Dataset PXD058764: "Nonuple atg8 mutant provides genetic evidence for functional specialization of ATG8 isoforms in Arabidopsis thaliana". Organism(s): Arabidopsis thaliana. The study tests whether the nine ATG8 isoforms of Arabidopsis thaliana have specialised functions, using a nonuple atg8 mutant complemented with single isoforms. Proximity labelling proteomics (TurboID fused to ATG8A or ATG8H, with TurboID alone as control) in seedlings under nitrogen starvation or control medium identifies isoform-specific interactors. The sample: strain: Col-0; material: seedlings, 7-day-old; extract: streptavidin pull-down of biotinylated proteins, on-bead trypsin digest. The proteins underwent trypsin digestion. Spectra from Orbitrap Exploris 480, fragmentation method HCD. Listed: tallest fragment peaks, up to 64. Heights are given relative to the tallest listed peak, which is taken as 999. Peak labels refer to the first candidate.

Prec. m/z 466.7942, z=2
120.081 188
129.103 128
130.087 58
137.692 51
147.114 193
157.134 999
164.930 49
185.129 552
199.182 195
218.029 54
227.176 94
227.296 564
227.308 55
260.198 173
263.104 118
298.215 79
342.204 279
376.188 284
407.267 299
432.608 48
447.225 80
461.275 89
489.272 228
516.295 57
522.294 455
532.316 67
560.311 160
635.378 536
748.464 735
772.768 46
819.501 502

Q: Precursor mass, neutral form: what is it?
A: It is 931.574 Da, since (m/z − 1.00728) × 2 gives that value.

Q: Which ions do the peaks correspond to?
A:
  120.081 imm(F)
  129.103 y1-18
  130.087 y1-17
  147.114 y1
  157.134 a2
  185.129 b2
  199.182 int(LI-28)
  227.176 int(LI)
  260.198 y2
  263.104 int(DF)
  298.215 b3
  342.204 int(LID)
  376.188 int(IDF)
  407.267 y3
  489.272 int(LIDF)
  522.294 y4
  635.378 y5
  748.464 y6
  819.501 y7

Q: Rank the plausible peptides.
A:
- LALIDFLK, probability 99%

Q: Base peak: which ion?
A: The annotation at m/z 157.134 is a2, which stands for the first 2 residues (LA), charge 1+, minus CO.

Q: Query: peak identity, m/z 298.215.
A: The peak at m/z 298.215 is assigned to b3, which represents the first 3 residues (LAL), charge 1+.